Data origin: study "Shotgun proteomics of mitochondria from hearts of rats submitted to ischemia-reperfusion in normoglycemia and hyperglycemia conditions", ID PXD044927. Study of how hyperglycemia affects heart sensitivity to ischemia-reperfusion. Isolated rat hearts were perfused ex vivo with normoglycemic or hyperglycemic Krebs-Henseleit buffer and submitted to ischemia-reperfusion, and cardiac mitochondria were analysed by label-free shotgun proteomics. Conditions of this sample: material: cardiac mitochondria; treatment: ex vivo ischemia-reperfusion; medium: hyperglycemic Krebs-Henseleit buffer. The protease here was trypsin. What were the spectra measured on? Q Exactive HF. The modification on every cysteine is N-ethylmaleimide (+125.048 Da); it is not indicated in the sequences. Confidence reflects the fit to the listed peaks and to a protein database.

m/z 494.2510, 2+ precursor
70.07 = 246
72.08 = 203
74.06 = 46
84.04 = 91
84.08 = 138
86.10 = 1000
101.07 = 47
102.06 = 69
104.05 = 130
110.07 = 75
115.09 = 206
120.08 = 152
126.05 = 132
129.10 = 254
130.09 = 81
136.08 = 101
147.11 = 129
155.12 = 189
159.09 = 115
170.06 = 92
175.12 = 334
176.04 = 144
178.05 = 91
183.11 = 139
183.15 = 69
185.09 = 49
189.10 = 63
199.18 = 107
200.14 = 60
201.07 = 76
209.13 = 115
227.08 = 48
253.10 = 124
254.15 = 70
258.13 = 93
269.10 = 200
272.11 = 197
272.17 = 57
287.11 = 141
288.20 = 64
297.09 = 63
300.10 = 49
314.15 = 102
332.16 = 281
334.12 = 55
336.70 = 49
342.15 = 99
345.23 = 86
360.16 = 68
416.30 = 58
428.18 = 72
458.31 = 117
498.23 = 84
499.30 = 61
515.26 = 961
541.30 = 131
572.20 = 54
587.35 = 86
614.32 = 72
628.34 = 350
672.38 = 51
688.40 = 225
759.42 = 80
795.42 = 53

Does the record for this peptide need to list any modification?
Negative.

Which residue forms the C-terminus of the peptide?
It is arginine (R).

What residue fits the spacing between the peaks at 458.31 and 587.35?
A residue mass of 129.04, that of glutamate (E), matches the observed gap of 129.04.

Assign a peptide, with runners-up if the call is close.
- ACTELGIR | 99%

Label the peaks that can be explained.
86.10 [imm L/I], 175.12 [y1], 688.40 [y6], 272.11 [a2], 458.31 [y4], 84.04 [imm E-H2O], 345.23 [y3], 587.35 [y5], 102.06 [imm E], 288.20 [y2], 300.10 [b2], 74.06 [imm T]

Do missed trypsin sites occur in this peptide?
No.

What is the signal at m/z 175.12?
m/z 175.12: y1, the last residue (R), charge 1+.

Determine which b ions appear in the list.
b2.